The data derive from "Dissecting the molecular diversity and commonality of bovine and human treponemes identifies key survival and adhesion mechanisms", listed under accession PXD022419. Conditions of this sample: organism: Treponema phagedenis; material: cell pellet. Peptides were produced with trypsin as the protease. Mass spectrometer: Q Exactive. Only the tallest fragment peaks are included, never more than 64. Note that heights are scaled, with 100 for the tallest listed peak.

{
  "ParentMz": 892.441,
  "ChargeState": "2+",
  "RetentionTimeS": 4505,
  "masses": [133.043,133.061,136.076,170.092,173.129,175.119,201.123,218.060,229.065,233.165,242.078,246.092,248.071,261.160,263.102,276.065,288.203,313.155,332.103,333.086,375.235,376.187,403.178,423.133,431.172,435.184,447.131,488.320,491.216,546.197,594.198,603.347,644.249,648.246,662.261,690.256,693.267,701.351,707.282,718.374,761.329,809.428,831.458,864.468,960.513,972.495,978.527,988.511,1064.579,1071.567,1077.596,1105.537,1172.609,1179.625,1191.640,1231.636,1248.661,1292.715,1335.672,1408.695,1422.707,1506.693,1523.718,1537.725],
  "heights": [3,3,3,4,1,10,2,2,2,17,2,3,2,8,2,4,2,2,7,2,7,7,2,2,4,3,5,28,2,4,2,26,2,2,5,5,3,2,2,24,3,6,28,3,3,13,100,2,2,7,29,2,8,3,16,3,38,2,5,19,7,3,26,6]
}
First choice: LFDC(+57.02)GNVFIDDLSLR (99%)
Modified residues: carbamidomethylation on C4
Elemental formula: C79H122N20O25S
Bonds covered: 13 of 14
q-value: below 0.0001
Measured neutral mass: 1782.867 Da
Stretches of unproven order: L1-F2
Identified fragments: {"y(8)": 978.527, "y(11)": 1248.661, "y(9)": 1077.596, "y(4)": 488.320, "y(7)": 831.458, "y(5)": 603.347, "y(13)": 1523.718, "y(6)": 718.374, "y(12)": 1408.695, "a(2)": 233.165, "y(10)": 1191.640, "y(1)": 175.119, "b(2)": 261.160, "y(3)": 375.235, "internal C(+57.02)GN": 332.103, "b(3)": 376.187, "internal DC(+57.02)GN": 447.131, "b(6)-NH3": 690.256, "internal DC(+57.02)": 276.065, "internal C(+57.02)GNV": 431.172, "y(13)-NH3": 1506.693, "y(11)-NH3": 1231.636, "immonium C(cam)": 133.043, "y(8)-H2O": 960.513, "y(2)": 288.203, "internal FD": 263.102, "internal LS": 201.123, "internal DC(+57.02)G": 333.086, "b(6)": 707.282, "internal C(+57.02)G": 218.060, "y(6)-NH3": 701.351, "internal FDC(+57.02)": 423.133, "internal DC(+57.02)-CO": 248.071, "internal FIDD": 491.216, "internal LS-CO": 173.129}
Probably co-isolated: NMDSYTVYTWSLFR (2+), giving b(2) 246.092, y(6) 809.428, y(7) 972.495, y(8) 1071.567, y(9) 1172.609, y(10) 1335.672, y(11) 1422.707, y(12) 1537.725